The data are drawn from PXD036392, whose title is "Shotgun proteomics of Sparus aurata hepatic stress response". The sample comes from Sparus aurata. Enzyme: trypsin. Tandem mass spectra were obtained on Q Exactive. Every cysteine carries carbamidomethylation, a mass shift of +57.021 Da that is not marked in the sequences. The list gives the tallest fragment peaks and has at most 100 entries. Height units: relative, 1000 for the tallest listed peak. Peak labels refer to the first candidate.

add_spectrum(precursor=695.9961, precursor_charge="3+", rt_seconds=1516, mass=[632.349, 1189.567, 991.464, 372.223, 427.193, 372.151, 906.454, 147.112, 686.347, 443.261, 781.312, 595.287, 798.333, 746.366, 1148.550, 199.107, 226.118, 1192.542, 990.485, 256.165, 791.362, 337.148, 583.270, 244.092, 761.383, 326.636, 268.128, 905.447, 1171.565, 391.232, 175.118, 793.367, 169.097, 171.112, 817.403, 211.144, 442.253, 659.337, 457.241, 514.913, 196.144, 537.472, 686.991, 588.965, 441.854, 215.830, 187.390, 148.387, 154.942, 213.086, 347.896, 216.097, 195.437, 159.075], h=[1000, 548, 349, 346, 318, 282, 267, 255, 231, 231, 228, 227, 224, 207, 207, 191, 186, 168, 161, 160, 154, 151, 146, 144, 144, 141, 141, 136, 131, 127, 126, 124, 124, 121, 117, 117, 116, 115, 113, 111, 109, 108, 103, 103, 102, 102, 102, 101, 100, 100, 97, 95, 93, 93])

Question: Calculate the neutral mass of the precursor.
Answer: First m/z − 1.00728, then × 3: 2084.966 Da.

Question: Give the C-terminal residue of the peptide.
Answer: Lysine (K)

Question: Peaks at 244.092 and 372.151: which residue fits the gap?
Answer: The two peaks differ by 128.059; this matches glutamine (Q), residue mass 128.059.

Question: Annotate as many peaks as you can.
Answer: 147.112 is y1 +K, 372.223 is y3 +PQ, 443.261 is y4 +A, 659.337 is y6 +SE, 746.366 is y7 +S, 817.403 is y8 +A, 991.464 is y10 +SS, 1189.567 is y12 +PT, 595.287 is y12++, 244.092 is b2 +NE, 372.151 is b3 +Q, 798.333 is b7, 1171.565 is y12-H2O, 781.312 is b7-NH3, 216.097 is a2, 427.193 is internal QPSN

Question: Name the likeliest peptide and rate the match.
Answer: NEQPSNQVPTSSASSEAPQK (confident, 99%)